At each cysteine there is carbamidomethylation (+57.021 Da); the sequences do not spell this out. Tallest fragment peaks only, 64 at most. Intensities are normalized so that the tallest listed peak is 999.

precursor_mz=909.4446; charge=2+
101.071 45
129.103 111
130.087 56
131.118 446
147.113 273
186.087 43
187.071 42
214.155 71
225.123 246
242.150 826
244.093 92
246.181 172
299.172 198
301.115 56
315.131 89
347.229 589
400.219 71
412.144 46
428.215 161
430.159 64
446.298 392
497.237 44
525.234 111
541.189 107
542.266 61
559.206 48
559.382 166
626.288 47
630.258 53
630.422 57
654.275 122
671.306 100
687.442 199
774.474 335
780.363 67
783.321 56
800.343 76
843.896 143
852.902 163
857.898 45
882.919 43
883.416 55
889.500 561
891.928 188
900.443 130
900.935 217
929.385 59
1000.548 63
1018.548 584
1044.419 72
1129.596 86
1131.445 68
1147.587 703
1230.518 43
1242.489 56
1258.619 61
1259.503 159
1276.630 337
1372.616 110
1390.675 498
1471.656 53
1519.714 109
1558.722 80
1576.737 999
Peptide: LQGENEEEDSGAIVTVK - almost certain, 99%
Modifications: none | Molecular formula: C75H124N20O32 | Calculated mass: 1816.8691 Da | Residues whose order the peaks leave open: none
Assignments:
1576.737 → y15
242.150 → b2
1147.587 → y11
347.229 → y3
1018.548 → y10
889.500 → y9
1390.675 → y13
446.298 → y4
1276.630 → y12
774.474 → y8
147.113 → y1
225.123 → b2-NH3
900.935 → prec-NH3^2+
687.442 → y7
299.172 → b3
246.181 → y2
559.382 → y5
852.902 → y16^2+
428.215 → b4
1259.503 → b12
843.896 → y16-H2O^2+
900.443 → prec-H2O^2+
654.275 → b6-NH3
525.234 → b5-NH3
129.103 → y1-H2O
1519.714 → y14
671.306 → b6
244.093 → internal EN
315.131 → internal QGE
1558.722 → y15-H2O
800.343 → b7
1044.419 → b9
214.155 → a2
400.219 → a4
1131.445 → b10
780.363 → y15-NH3^2+
430.159 → internal GENE
1258.619 → y12-H2O
929.385 → b8
630.422 → y6
783.321 → b7-NH3
130.087 → y1-NH3
301.115 → internal GEN
1242.489 → b12-NH3
1471.656 → b14
101.071 → imm. Q
186.087 → internal QG
187.071 → internal GE

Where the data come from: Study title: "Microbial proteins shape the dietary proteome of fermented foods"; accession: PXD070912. The sample: material: tempeh; extract: SDS lysate, S-Trap tryptic peptides. Proteolysis was carried out with trypsin. The instrument was Orbitrap Exploris 480, and the fragmentation method was HCD.